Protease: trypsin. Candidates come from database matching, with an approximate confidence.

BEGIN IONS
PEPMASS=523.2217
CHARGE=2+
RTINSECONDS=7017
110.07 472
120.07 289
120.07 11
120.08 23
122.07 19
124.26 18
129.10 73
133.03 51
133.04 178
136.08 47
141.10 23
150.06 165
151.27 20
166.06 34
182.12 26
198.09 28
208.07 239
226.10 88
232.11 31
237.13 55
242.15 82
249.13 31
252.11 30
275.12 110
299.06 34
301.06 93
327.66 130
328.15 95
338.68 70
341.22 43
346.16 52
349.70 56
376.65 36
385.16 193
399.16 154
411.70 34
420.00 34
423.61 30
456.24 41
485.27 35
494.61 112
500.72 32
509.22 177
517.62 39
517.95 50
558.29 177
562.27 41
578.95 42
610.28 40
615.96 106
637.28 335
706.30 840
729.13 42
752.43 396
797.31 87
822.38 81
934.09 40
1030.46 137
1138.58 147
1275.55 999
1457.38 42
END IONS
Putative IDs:
1) HHAYQC[Carbamidomethyl]VM 99%
Mods: carbamidomethylation on C6
Formula: C44H64N14O12S2
Matched intensity: 26%
Protein: Enolase (eno, P48285)
Measured neutral mass: 1044.429 Da
Ion assignments: y1 150.06, y2 249.13, b2 275.12, b3 346.16, b4 509.22, b5 637.28, b6 797.31, b6(2+) 399.16, b3-18 328.15, imm H 110.07, imm C(cam) 133.04, imm Y 136.08